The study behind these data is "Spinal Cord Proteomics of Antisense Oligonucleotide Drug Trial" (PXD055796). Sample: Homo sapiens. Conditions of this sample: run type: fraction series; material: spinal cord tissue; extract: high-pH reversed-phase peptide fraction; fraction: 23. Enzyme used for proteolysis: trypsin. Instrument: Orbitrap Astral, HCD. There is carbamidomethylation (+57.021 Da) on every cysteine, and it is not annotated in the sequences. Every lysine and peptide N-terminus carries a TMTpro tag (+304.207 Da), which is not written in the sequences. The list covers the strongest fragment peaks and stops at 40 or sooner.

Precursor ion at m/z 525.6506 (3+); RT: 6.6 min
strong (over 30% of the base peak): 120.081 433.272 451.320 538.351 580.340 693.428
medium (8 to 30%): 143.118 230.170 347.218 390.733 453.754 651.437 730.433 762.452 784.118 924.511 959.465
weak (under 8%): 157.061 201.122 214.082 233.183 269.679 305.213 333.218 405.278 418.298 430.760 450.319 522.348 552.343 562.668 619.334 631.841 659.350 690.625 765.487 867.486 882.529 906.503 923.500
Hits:
1. QFISSGLSK, probability 99%
Modifications: only the fixed ones; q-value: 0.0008; Organism: Homo sapiens; Observed mass: 1573.930 Da; Specificity: one end was not made by the enzyme; Residues whose order the peaks leave open: none
Peak annotations:
580.34 b2
538.35 y2
433.27 b1
451.32 y1
693.43 b3
120.08 imm. F
924.51 b6
651.44 y3
762.45 b4-H2O
906.50 b6-H2O
405.28 a1
867.49 b5
305.21 cleaved tag
201.12 internal IS
552.34 a2
882.53 y6
269.68 y2++